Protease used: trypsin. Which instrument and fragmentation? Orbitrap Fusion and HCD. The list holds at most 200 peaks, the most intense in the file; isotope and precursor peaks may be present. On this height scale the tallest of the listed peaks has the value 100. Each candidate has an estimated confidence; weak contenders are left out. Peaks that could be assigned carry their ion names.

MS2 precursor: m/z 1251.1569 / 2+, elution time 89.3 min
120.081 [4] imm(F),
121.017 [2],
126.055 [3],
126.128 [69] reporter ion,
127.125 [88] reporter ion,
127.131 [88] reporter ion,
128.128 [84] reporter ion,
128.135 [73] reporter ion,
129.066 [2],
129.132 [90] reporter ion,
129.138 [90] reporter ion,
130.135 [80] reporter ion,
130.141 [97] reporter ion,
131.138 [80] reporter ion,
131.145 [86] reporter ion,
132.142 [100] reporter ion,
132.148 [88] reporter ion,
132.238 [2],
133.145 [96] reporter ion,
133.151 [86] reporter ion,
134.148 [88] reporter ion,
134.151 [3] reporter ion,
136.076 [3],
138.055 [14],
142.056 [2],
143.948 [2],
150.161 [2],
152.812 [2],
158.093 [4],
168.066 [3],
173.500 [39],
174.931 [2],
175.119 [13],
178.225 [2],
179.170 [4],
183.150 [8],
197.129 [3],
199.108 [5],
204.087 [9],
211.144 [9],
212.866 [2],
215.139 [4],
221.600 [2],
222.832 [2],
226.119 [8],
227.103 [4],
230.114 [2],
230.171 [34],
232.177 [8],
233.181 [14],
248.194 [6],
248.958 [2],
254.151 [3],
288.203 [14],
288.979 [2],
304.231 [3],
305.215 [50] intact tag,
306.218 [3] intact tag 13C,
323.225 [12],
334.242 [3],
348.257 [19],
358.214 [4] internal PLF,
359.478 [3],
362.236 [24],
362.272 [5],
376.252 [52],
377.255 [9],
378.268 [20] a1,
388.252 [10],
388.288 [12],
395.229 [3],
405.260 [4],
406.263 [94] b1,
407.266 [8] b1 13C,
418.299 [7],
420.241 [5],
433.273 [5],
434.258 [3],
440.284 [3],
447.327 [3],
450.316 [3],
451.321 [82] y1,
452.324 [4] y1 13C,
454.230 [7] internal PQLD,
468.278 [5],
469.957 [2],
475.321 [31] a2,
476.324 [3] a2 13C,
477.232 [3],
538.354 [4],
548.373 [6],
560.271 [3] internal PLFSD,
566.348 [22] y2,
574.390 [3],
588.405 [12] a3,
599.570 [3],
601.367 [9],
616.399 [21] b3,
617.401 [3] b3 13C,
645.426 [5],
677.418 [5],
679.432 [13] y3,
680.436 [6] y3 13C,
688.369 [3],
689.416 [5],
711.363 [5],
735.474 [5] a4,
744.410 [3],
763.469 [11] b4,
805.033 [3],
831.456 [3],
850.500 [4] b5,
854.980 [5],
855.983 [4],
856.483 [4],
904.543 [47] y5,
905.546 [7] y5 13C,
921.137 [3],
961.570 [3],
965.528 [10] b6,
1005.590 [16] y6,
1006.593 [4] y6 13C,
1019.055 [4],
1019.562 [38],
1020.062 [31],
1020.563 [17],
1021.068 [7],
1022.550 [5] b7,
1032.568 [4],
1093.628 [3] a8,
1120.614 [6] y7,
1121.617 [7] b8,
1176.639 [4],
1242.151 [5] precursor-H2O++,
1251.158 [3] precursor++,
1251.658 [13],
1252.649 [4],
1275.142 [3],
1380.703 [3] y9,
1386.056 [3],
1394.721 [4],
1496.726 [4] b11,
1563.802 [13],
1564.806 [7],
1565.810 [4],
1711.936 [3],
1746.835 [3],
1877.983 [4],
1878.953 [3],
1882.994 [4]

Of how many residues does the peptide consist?
Length: 17 residues.

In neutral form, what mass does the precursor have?
Subtract 1.00728 from the m/z and multiply the result by 2: 2500.299 Da.

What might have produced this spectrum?
1. (+304.21)-TPLFSDGVEMDTPQLDK(+304.21) | very high